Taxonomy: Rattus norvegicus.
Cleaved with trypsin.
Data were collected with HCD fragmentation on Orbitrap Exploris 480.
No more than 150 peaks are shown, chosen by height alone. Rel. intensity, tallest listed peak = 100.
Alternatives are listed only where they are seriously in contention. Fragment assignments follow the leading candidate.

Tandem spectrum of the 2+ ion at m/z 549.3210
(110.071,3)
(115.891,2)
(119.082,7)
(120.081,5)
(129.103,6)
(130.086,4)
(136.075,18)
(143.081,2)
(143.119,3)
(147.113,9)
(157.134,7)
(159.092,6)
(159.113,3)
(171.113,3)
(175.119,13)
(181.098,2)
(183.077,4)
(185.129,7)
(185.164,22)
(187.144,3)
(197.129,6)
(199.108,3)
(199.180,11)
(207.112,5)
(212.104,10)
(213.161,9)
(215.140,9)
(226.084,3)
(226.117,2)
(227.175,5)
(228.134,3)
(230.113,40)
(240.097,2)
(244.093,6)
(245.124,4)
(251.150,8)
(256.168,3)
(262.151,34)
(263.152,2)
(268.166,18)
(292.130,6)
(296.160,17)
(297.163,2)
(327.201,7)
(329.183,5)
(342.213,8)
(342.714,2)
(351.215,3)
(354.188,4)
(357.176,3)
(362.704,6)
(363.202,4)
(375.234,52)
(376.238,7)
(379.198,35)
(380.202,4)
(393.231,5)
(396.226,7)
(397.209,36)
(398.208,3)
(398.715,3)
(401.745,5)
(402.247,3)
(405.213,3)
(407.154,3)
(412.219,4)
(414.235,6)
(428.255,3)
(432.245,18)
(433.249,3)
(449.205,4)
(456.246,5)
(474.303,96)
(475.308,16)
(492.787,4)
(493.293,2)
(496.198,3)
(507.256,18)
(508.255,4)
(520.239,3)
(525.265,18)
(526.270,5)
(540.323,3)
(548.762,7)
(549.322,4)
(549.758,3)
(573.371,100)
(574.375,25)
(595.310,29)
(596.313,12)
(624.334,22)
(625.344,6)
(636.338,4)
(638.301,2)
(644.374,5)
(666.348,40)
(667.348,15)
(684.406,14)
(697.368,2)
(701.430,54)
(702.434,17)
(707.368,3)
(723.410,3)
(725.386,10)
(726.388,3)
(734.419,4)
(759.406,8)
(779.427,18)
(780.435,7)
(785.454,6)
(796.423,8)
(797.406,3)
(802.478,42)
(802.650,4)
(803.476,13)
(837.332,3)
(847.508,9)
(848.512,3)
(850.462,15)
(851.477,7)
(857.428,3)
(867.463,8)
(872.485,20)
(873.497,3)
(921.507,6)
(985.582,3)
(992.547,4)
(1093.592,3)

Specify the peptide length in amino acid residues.
10 residues.

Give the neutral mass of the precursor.
Result 1096.627 Da; calc: (m/z − 1.00728) × 2.

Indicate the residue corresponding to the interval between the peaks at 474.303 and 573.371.
Peak-to-peak difference 99.068; matches valine (V), residue mass 99.068.

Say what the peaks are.
int(AI-CO) (157.134) | y1 (175.119) | b2 (183.077) | int(AI) (185.129) | int(VI-CO) (185.164) | int(IT-CO) (187.144) | int(IT-H2O) (197.129) | int(TQ-H2O) (212.104) | int(VI) (213.161) | int(IT) (215.140) | int(QV) (228.134) | int(TQ) (230.113) | y2-NH3 (245.124) | y2 (262.151) | y2 isotope (263.152) | a3 (268.166) | b3 (296.160) | b3 isotope (297.163) | int(QVV) (327.201) | int(TQV) (329.183) | y6-H2O++ (342.213) | y6-H2O++ isotope (342.714) | y6++ (351.215) | y3 (375.234) | y3 isotope (376.238) | b4-H2O (379.198) | b4-H2O isotope (380.202) | y7-NH3++ (393.231) | b4 (397.209) | b4 isotope (398.208) | y7++ (401.745) | y7++ isotope (402.247) | int(AITQ) (414.235) | y4 (474.303) | y4 isotope (475.308) | b5-H2O (507.256) | b5-H2O isotope (508.255) | b5 (525.265) | b5 isotope (526.270) | prec++ (549.322) | y5 (573.371) | y5 isotope (574.375) | b6 (624.334) | y6-NH3 (684.406) | y6 (701.430) | y6 isotope (702.434) | b7 (723.410) | y7-NH3 (785.454) | y7 (802.478) | y7 isotope (803.476)

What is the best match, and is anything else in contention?
[Gln->pyro-Glu]-QAITQVVISR
How sure: 0.99
Alternative assignments: none found

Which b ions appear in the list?
b2, b3, b4, b5, b6 and b7.